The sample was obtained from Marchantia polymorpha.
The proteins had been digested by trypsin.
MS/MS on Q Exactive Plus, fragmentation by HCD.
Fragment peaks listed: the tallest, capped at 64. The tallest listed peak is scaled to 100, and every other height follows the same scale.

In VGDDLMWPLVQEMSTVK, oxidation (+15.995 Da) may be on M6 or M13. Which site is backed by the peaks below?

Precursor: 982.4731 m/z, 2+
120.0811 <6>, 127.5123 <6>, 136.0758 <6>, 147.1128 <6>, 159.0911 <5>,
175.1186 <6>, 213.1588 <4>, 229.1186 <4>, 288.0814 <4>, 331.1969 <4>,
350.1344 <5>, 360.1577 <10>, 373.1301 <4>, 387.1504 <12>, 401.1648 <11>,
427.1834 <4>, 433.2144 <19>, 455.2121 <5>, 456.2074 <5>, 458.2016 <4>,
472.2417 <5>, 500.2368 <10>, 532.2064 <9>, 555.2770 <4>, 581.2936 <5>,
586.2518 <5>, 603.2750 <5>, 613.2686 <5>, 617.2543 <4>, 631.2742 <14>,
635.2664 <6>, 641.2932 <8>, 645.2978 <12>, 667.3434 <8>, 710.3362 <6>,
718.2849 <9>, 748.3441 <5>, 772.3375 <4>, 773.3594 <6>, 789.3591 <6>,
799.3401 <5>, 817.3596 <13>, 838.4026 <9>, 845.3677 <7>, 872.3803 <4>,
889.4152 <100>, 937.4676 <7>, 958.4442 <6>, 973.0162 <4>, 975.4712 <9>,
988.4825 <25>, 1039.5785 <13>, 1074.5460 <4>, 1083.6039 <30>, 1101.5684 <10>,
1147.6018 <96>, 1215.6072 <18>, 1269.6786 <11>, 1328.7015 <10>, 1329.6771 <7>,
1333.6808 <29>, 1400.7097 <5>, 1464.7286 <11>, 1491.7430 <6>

M13 is the modified position, so the peptide reads VGDDLMWPLVQEM[+15.9949]STVK. ion(s): b_6 at 631.2742, y_10 at 1147.6018 and y_11 at 1333.6808 | fits: M13 | does not fit: M6.

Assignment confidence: 90%
Peak identities:
m/z 147.1128: y_1
m/z 159.0911: W immonium
m/z 288.0814: internal-GDD
m/z 360.1577: internal-DLM
m/z 387.1504: b_4
m/z 401.1648: internal-GDDL
m/z 472.2417: a_5
m/z 500.2368: b_5
m/z 581.2936: y_5
m/z 613.2686: b_6-H2O
m/z 631.2742: b_6
m/z 667.3434: y_11++
m/z 710.3362: y_6
m/z 789.3591: a_7
m/z 799.3401: b_7-H2O
m/z 817.3596: b_7
m/z 838.4026: y_7
m/z 937.4676: y_8
m/z 1083.6039: y_10-CH4SO
m/z 1147.6018: y_10
m/z 1269.6786: y_11-CH4SO
m/z 1333.6808: y_11
m/z 1464.7286: y_12